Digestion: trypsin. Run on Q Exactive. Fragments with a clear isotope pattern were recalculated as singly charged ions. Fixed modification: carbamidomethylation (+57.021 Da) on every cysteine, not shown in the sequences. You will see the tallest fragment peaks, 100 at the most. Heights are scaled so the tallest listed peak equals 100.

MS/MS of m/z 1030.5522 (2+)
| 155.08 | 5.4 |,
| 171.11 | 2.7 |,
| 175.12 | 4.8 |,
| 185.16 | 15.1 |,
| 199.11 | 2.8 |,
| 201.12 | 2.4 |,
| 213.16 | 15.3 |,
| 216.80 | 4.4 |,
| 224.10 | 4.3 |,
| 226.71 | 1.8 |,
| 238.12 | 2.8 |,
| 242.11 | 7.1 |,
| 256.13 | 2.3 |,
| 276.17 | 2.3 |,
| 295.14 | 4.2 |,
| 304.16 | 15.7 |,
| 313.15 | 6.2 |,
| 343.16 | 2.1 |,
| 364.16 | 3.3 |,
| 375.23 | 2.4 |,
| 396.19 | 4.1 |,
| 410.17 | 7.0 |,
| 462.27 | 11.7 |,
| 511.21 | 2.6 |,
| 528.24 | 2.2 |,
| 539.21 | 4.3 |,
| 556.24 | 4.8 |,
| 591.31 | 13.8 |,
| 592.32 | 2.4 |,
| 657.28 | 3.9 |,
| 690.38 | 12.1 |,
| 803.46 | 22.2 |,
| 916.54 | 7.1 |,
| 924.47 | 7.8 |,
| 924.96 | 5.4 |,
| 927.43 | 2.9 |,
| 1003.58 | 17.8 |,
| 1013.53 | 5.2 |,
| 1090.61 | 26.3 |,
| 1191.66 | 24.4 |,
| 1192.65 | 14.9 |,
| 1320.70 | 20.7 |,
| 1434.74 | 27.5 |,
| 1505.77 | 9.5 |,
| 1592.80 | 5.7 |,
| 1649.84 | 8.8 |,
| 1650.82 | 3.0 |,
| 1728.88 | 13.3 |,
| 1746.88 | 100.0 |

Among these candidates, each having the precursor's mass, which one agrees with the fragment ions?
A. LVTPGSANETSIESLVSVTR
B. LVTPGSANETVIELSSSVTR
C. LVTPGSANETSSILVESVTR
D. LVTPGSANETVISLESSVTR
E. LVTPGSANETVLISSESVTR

LVTPGSANETSSILVESVTR (C).

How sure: 0.99
What each peak is:
1746.88 y17+
1434.74 y13+
1090.61 y10+
1191.66 y11+
803.46 y7+
1320.70 y12+
1003.58 y9+
213.16 b2+
185.16 a2+
591.31 y5+
1728.88 y17-H2O+
690.38 y6+
462.27 y4+
1505.77 y14+
1649.84 y16+
924.47 y18++
916.54 y8+
242.11 int(PGS)
313.15 int(PGSA)
1592.80 y15+
155.08 int(PG)
175.12 y1+
556.24 int(PGSANE)
224.10 int(PGS-H2O)
199.11 int(TP)
238.12 int(TPG-H2O)
171.11 int(TP-CO)
375.23 y3+
201.12 int(VT)
276.17 y2+
256.13 int(TPG)
343.16 int(TPGS)